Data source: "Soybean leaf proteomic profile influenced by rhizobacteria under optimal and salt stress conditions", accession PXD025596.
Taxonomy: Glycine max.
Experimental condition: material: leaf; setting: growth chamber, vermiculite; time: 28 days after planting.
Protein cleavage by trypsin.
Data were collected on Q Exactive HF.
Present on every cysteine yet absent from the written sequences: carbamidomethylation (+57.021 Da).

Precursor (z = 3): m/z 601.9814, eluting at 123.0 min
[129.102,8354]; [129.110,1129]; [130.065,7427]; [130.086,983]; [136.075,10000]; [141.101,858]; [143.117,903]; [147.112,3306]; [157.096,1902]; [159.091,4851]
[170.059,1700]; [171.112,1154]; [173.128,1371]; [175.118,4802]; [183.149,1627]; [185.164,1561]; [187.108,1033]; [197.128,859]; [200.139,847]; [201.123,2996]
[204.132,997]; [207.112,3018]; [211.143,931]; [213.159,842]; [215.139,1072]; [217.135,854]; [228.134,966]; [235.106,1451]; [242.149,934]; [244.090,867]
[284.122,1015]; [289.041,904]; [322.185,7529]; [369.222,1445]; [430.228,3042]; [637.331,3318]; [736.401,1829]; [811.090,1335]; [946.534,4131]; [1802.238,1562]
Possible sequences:
1) GVLDVCDVPLVSIDFR, probability 0.90
Modifications: only the fixed ones | Calculated mass: 1802.9237 Da | Mass error: -0.7 ppm | Bond coverage: 6 of 15 | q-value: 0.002 | Residues the ladder does not order: G1-V2, L3-V8, P9-L10, S12-D14
Fragment annotation: 129.102: a2, 157.096: b2, 175.118: y1, 322.185: y2, 637.331: y5, 736.401: y6, 946.534: y8